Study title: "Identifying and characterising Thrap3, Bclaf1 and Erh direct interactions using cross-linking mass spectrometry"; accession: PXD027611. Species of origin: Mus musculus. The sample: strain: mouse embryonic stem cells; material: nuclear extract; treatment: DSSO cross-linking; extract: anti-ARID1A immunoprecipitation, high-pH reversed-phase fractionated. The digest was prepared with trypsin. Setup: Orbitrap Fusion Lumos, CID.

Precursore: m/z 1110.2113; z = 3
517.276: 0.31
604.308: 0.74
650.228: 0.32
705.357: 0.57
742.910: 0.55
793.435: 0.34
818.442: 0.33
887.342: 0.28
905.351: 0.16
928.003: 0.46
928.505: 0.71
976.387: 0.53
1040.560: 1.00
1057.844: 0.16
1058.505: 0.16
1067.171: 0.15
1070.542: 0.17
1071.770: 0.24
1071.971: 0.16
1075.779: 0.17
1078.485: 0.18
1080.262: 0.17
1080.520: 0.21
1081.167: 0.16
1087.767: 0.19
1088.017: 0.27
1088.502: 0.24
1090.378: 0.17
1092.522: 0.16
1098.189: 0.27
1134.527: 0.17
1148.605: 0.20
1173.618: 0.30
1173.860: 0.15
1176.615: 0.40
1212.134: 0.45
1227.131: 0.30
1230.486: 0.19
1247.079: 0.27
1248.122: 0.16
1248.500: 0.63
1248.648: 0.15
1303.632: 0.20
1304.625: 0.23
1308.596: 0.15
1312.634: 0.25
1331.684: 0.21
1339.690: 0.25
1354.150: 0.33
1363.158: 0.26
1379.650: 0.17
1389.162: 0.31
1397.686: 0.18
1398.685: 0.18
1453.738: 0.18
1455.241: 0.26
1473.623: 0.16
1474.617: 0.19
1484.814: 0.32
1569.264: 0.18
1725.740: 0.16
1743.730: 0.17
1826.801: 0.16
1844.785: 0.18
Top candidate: FGAM[+15.9949]GGGGPSAAGGGTPQPTATPTLNQLLTSPSSAR
ID confidence: 90%
Alternative assignments: n/a
Modifications: oxidation on M4
Formula: C140H226N42O50S
Theoretical neutral mass: 3327.6154 Da
Precursor error: -1.0 ppm
Share of listed intensity explained: 39%
Bonds covered: 13 of 35
Organism: Mus musculus
Observed mass: 3327.612 Da
Order not shown by the fragments: F1-M4, P9-A11, G13-T16, P17-Q18, P19-A21, P23-L25, N26-L28, P32-R36
Fragment assignments: 517.276 y5 | 604.308 y6 | 705.357 y7 | 742.910 y14^2 | 793.435 y15^2 | 818.442 y8 | 928.003 y18^2 | 928.505 y18^2 iso1 | 1040.560 y20^2 | 1173.618 y11 | 1176.615 y24^2 | 1212.134 y25^2 | 1339.690 y28^2 | 1453.738 y32^2 | 1484.814 y14